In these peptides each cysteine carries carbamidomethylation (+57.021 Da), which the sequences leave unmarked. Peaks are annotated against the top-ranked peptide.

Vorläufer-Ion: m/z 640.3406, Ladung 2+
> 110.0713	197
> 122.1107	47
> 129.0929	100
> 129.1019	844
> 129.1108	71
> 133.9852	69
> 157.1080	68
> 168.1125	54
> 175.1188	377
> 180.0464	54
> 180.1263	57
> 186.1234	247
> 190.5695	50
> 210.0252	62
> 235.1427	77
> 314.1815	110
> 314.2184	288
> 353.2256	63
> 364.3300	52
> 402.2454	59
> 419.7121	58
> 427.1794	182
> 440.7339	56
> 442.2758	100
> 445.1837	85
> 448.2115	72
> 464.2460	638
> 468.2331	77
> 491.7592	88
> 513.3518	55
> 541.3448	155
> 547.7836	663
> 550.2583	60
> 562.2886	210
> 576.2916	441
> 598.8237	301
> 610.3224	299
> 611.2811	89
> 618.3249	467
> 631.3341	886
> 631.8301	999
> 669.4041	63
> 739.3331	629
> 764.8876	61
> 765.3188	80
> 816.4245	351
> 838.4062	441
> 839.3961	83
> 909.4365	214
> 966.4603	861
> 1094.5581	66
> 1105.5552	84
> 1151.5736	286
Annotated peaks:
- 175.12: y1
- 448.21: y4
- 611.28: y5
- 739.33: y7
- 838.41: y8
- 419.71: y8^2
- 909.44: y9
- 966.46: y10
- 1094.56: y11
- 547.78: y11^2
- 1151.57: y12
- 576.29: y12^2
- 186.12: b2
- 314.22: b3
- 442.28: b5
- 541.34: b6
- 669.40: b8
- 1105.56: b12
- 157.11: y1-H2O
- 168.11: b2-H2O
- 353.23: b4-H2O
- 513.35: a6
- 631.33: precursor-H2O^2
- 631.83: precursor-NH3^2
- 314.18: internal GKGA
First choice: KGKGAVGAYGSER - 0.99
Calculated monoisotopic mass: 1278.6680 Da; Share of listed intensity explained: 61%; Cleavages seen: 9 of 12; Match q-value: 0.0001; Observed mass: 1278.667 Da

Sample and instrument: Species in the dataset: Homo sapiens and Mus musculus. The digestion used trypsin. Acquisition instrument: Q Exactive.